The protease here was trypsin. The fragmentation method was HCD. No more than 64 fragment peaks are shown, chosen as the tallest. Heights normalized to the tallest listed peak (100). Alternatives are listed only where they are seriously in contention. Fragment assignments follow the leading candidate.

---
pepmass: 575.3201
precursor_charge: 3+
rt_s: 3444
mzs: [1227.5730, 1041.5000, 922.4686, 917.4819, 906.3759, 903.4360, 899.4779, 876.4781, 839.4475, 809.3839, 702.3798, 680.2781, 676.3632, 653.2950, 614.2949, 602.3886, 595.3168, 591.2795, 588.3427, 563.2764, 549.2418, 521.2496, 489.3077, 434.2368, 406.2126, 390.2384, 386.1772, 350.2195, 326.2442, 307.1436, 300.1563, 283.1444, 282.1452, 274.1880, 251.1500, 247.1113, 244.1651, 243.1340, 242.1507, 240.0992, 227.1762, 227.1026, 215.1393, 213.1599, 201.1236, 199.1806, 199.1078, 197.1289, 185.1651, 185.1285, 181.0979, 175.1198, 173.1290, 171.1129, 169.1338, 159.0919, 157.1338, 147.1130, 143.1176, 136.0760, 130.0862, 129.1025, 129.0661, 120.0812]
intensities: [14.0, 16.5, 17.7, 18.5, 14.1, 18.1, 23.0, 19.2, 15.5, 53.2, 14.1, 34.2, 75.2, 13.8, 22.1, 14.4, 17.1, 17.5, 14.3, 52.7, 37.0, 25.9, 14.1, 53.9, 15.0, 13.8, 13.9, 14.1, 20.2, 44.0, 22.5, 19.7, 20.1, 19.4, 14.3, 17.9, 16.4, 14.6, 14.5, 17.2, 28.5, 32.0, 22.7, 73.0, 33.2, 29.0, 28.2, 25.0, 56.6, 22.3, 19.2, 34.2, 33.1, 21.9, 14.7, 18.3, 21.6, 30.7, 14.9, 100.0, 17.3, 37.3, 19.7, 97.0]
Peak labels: y1+ 175.12; b2-H2O+ 240.10; y5++ 282.15; y4+ 434.24; y5+ 563.28; y6+ 676.36; y8+ 876.48; b8-H2O+ 917.48
Proposed peptides:
1. EQLVHLQSILESATR, probable, 90%
Theoretical neutral mass: 1722.9264 Da | Bonds covered: 5 of 14 | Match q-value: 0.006 | Observed mass: 1722.938 Da | Order not fixed by the main ion series: E1-Q7, S8-I9, S12-T14